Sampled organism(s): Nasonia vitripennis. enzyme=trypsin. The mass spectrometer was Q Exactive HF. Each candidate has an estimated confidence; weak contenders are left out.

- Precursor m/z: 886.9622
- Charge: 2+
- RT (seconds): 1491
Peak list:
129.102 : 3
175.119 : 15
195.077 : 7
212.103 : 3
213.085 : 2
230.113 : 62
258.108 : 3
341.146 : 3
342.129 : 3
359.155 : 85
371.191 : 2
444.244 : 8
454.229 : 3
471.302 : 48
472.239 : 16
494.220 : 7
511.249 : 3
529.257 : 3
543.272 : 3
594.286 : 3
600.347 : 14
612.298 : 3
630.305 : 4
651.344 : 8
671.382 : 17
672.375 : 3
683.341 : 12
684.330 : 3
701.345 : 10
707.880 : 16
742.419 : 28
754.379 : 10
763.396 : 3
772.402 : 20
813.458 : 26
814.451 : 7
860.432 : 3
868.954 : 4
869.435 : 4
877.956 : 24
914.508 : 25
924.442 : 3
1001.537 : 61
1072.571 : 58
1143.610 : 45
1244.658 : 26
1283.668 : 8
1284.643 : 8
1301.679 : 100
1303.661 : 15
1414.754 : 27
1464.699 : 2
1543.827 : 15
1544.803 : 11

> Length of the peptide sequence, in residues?
18 residues in total.

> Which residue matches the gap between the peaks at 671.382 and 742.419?
The residue matching the gap of 71.037 is alanine (A), residue mass 71.037.

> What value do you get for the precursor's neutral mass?
From (m/z − 1.00728) × 2 we get 1771.910 Da.

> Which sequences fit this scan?
* TQEIGTAASTAAAEPAKR, almost certain

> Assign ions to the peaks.
175.119: y1+
212.103: b2-H2O+
213.085: b2-NH3+
230.113: b2+
258.108: int(QE)
341.146: b3-H2O+
342.129: b3-NH3+
359.155: b3+
371.191: int(QEI)
444.244: a4+
454.229: b4-H2O+
471.302: y4+
472.239: b4+
511.249: b5-H2O+
529.257: b5+
600.347: y5+
612.298: b6-H2O+
630.305: b6+
651.344: y14++
671.382: y6+
683.341: b7-H2O+
701.345: b7+
707.880: y15++
742.419: y7+
763.396: y16-H2O++
772.402: y16++
813.458: y8+
877.956: p-H2O++
914.508: y9+
1001.537: y10+
1072.571: y11+
1143.610: y12+
1244.658: y13+
1283.668: y14-H2O+
1284.643: y14-NH3+
1301.679: y14+
1414.754: y15+

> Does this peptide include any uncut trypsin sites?
Yes: after K17 (1 in all).

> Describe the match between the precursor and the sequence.
Calculated m/z: 886.9605; error: +1.9 ppm.

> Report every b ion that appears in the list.
b2, b3, b4, b5, b6 and b7.

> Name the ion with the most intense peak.
The signal at m/z 1301.679 corresponds to y14+, namely the last 14 residues (GTAASTAAAEPAKR), charge 1+.